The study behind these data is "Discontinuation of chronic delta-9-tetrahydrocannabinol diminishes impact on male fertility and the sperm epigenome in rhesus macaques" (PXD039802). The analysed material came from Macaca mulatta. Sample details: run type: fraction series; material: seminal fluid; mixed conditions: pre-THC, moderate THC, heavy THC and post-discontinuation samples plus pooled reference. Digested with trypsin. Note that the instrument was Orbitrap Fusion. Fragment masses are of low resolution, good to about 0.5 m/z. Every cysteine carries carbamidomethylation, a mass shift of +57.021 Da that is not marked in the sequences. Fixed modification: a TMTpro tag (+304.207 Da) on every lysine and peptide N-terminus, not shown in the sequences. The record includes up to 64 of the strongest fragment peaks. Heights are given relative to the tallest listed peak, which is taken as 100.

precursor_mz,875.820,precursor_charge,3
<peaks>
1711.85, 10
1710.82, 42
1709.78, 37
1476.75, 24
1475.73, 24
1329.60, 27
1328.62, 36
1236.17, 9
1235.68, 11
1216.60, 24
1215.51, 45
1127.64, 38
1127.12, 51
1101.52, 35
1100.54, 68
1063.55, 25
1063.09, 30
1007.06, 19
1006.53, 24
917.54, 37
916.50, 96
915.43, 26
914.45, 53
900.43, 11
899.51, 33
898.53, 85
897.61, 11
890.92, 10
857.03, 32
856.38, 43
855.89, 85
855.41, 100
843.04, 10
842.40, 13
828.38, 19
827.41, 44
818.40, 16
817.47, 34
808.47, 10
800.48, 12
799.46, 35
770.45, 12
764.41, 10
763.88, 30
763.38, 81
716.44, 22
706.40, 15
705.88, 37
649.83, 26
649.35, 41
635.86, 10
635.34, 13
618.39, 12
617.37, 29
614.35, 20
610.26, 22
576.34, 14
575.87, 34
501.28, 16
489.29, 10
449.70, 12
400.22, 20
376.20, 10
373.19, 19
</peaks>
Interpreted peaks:
  373.19 y3
  376.20 b1
  489.29 b2
  501.28 y4
  575.87 b8^2
  614.35 y5
  617.37 b3
  618.39 b3 iso1
  649.35 b9^2
  705.88 b10^2
  716.44 b4
  763.38 b11^2
  770.45 y7
  799.46 b5-18
  800.48 b5-18 iso1
  817.47 b5
  818.40 b5 iso1
  827.41 y8
  828.38 y8 iso1
  855.41 y15^2
  890.92 b13-18^2
  898.53 b6-18
  899.51 b6-18 iso1
  914.45 y9
  915.43 y9 iso1
  916.50 b6
  917.54 b6 iso1
  1006.53 b16^2
  1063.09 b17^2
  1100.54 y10
  1101.52 y10 iso1
  1127.12 b18^2
  1215.51 y11
  1216.60 y11 iso1
  1328.62 y12
  1329.60 y12 iso1
  1475.73 y13
  1476.75 y13 iso1
  1709.78 y15
  1710.82 y15 iso1
Hits:
1. ALQVTVPHFLDWSGGVLQPTR, confident
Molecular formula: C115[13C]7H190N30[15N]2O32; Monoisotopic mass: 2624.4399 Da; Bonds covered: 16 of 20; Observed mass: 2624.438 Da; Order not shown by the fragments: P7-H8, G15-V16, P19-R21